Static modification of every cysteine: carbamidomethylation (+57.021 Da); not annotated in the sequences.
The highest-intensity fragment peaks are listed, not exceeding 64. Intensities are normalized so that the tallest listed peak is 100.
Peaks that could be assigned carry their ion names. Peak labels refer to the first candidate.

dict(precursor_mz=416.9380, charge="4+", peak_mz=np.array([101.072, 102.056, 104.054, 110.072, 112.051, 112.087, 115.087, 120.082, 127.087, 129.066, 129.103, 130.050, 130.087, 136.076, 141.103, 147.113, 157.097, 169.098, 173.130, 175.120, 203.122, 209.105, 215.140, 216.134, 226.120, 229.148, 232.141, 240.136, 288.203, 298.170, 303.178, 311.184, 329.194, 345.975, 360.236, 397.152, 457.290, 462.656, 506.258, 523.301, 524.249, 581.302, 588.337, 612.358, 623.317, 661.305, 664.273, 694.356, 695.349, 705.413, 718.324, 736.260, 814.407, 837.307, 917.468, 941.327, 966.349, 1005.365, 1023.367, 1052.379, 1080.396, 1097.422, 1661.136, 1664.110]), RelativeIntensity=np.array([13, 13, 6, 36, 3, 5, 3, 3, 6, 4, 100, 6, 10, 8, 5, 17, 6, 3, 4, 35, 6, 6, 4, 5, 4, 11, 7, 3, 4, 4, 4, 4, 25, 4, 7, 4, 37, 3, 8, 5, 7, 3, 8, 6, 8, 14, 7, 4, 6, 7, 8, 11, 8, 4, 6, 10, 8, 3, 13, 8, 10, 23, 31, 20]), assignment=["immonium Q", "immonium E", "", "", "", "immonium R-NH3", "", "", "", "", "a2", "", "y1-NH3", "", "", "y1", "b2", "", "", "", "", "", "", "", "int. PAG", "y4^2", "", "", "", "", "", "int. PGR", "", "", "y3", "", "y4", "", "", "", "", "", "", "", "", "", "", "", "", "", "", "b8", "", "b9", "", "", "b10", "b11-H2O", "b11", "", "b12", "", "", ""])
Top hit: GVPAGNSDTEGGQPGRK with a calcium ion in place of two protons (+37.947 Da); the site is not settled, 0.90

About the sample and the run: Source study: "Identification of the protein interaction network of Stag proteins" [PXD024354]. Sample species: Homo sapiens. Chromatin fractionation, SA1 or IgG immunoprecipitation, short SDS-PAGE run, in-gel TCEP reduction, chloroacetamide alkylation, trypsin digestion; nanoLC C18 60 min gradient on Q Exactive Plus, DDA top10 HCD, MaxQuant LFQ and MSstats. Sample conditions: strain: HCT116 RAD21-mAID-mClover OsTIR1; material: chromatin-bound protein immunoprecipitate. Protease for the digest: trypsin. The peak lists were processed by MaxQuant, which moves fragments of known charge to their 1+ m/z.